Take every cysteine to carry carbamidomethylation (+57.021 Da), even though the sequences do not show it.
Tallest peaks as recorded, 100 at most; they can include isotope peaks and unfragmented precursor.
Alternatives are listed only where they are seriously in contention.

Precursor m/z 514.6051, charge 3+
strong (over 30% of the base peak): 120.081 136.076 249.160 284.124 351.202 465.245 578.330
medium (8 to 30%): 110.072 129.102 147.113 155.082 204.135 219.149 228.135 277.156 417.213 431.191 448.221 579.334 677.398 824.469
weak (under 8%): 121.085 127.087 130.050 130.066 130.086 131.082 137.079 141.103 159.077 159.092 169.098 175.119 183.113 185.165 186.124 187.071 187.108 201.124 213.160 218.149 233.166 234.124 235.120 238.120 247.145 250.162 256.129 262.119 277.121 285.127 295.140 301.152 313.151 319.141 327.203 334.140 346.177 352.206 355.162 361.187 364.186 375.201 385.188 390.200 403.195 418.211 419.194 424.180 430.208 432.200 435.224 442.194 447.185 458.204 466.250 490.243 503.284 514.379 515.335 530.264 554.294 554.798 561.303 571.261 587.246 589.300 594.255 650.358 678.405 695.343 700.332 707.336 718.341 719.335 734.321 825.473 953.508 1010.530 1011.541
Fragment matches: 147.113: y1 +K | 204.135: y2 +G | 351.202: y3 +F | 465.245: y4 +N | 578.330: y5 +I | 677.398: y6 +V | 824.469: y7 +F | 953.508: y8 +E | 1010.530: y9 +G | 554.294: y10^2 +P | 277.156: b2 +YI | 364.186: b3 +S | 435.224: b4 +A | 589.300: b6 +PG | 718.341: b7 +E | 129.102: y1-18 | 130.086: y1-17 | 186.124: y2-18 | 187.108: y2-17 | 448.221: y4-17 | 561.303: y5-17 | 346.177: b3-18 | 417.213: b4-18 | 700.332: b7-18 | 249.160: a2 | 127.087: int(PG-28) | 131.082: int(SA-28) | 141.103: int(AP-28) | 155.082: int(PG) | 159.077: int(SA) | 169.098: int(AP) | 183.113: int(IS-18) | 185.165: int(VI-28) | 187.071: int(GE) | 201.124: int(IS) | 213.160: int(VI) | 219.149: int(FV-28) | 228.135: int(IN) | 234.124: int(NF-28) | 238.120: int(SAP-18) | 247.145: int(FV) | 256.129: int(SAP) | 262.119: int(NF) | 277.121: int(EF) | 284.124: int(PGE) | 313.151: int(SAPG) | 319.141: int(NFG) | 327.203: int(VIN) | 334.140: int(GEF) | 355.162: int(APGE) | 375.201: int(INF) | 431.191: int(PGEF) | 530.264: int(PGEFV) | 120.081: F immonium | 136.076: Y immonium | 121.085: F immonium M+1 | 137.079: Y immonium M+1 | 250.162: a2 M+1 | 285.127: int(PGE) M+1 | 352.206: y3 M+1 | 466.250: y4 M+1 | 554.798: y10^2 M+1 | 579.334: y5 M+1 | 678.405: y6 M+1 | 825.473: y7 M+1 | 1011.541: y9 M+1
Peptide matches:
- YISAPGEFVINFGK	99%
Modified residues: none
Molecular formula: C74H108N16O20
Calculated monoisotopic mass: 1540.7926 Da
Error: +0.6 ppm
Matched intensity: 86%
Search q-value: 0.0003
Protein: Uncharacterized protein (M513_06715, A0A085NKC8)
Residues: 57-70
Measured neutral mass: 1540.793 Da

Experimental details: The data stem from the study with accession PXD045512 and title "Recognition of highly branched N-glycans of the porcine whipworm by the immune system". The sample was obtained from Trichuris suis. The sample was digested using trypsin. Instrument: Q Exactive.